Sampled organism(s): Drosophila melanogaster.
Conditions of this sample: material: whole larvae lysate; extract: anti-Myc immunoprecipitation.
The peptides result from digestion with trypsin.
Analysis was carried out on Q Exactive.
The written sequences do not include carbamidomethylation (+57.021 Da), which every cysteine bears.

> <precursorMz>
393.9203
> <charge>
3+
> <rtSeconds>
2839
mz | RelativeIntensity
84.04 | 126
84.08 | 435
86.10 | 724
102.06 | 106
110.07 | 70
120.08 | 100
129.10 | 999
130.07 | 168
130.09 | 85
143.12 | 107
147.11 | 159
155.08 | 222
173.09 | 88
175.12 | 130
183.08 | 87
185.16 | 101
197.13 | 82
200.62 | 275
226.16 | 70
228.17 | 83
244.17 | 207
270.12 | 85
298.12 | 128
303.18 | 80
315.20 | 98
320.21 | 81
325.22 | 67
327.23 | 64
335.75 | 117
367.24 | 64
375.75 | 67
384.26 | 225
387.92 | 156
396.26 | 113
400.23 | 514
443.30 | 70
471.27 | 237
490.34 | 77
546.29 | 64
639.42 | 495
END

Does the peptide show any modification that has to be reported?
No, there is none to report.

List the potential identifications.
EALVKPVKAPK [very high, 99%]

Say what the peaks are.
| m/z | ion |
|---|---|
| 147.11 | y1 |
| 244.17 | y2 |
| 315.20 | y3 |
| 443.30 | y4 |
| 639.42 | y6 |
| 320.21 | y6++ |
| 384.26 | y7++ |
| 490.34 | y9++ |
| 129.10 | y1-H2O |
| 130.09 | y1-NH3 |
| 226.16 | y2-H2O |
| 375.75 | y7-NH3++ |
| 183.08 | b2-H2O |
| 102.06 | a1 |
| 173.09 | a2 |
| 387.92 | precursor-H2O+++ |
| 325.22 | int(VKP) |
| 396.26 | int(PVKA) |
| 84.04 | immonium E-H2O |
| 84.08 | immonium K-NH3 |
| 86.10 | immonium L/I |